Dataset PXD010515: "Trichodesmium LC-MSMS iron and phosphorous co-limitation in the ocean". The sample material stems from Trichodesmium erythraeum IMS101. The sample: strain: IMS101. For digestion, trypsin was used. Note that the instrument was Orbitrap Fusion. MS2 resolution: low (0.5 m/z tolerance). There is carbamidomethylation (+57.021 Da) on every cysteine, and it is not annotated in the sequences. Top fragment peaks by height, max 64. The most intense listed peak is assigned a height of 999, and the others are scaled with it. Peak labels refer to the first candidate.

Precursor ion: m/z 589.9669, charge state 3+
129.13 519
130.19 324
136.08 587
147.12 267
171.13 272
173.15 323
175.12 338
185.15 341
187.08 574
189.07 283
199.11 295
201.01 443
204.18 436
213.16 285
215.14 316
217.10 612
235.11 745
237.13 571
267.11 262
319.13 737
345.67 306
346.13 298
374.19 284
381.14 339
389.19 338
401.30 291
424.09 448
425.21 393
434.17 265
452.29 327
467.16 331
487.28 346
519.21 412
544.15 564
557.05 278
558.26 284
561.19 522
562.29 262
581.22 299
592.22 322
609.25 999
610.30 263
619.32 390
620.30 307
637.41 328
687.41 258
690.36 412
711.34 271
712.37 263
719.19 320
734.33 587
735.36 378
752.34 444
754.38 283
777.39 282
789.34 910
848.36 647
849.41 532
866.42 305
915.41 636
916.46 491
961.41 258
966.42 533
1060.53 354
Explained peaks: 136.08 imm. Y, 147.12 y1, 237.13 b2, 346.13 y5++ or b7-H2O++, 381.14 b4, 424.09 y3, 434.17 b9++, 487.28 y8++, 557.05 y15+++, 561.19 y4, 562.29 y4 13C, 581.22 a6, 609.25 b6, 610.30 b6 13C, 690.36 y5, 777.39 b8-H2O, 789.34 y6, 866.42 b9, 961.41 b10-H2O, 1060.53 y9
Interpretation: VHSGPMVSAIVEHNYK 99%
Chemical formula: C78H122N22O23S; Monoisotopic mass: 1766.8774 Da; Precursor mass error: +0.8 ppm; Backbone bonds with an ion: 12 of 15; From protein: 4-diphosphocytidyl-2-C-methyl-D-erythritol kinase (ispE, Q10VR1)